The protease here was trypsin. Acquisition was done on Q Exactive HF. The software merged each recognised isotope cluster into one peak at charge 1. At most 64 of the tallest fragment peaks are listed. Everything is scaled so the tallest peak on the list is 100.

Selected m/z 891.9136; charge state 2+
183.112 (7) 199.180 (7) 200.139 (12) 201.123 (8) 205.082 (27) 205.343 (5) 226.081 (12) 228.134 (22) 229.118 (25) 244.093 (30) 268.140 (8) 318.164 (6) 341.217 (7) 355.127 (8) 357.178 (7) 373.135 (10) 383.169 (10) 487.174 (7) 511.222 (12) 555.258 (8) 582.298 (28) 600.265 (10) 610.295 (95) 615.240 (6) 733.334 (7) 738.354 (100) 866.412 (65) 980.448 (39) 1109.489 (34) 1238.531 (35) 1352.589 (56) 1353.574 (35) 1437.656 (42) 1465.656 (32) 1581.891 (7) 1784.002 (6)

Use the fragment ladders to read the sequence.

In neutral form, the 2+ precursor at m/z 891.9136 has a mass of 1781.813 Da.

From the N-terminus, the b series, with one proton (1.007) as its origin:
b(n) 268.140: +267.133 = an unresolved gap
b(n) 383.169: +115.029 = D
b(n) 511.222: +128.053 = Q
b(n) 610.295: +99.073 = V
b(n) 738.354: +128.059 = Q
b(n) 866.412: +128.058 = Q
b(n) 980.448: +114.036 = N
b(n) 1109.489: +129.041 = E
b(n) 1238.531: +129.042 = E
b(n) 1352.589: +114.058 = N
b(n) 1465.656: +113.067 = L/I
From the final b ion to the full peptide (MH+, water subtracted): 299.15 = a gap that may be L/I + W (this step gives no order)

Combined: [gap 267.133]DQVQQNEENL[gap 299.15]. These steps give only the mass of each gap. I and L are not distinguished.

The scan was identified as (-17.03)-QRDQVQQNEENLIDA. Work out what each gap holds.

267.133 = (-17.03)-QR (calculated 267.133)
299.15 = IDA (calculated 299.148)
Its calculated mass is 1781.818 Da, and the precursor gives 1781.813.

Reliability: 99%
Explained peaks: 738.354 = b6, 610.295 = b5, 866.412 = b7, 1352.589 = b11, 980.448 = b8, 1238.531 = b10, 1109.489 = b9, 1465.656 = b12, 244.093 = int(DQ), 582.298 = a5, 205.082 = y2, 229.118 = int(ID), 228.134 = int(QV), 200.139 = int(QV-CO), 511.222 = b4, 383.169 = b3, 373.135 = int(NEE), 355.127 = int(NEE-H2O), 268.140 = b2, 201.123 = int(ID-CO), 555.258 = b9++, 357.178 = int(ENL), 341.217 = int(NLI), 733.334 = b12++, 487.174 = int(NEEN), 318.164 = y3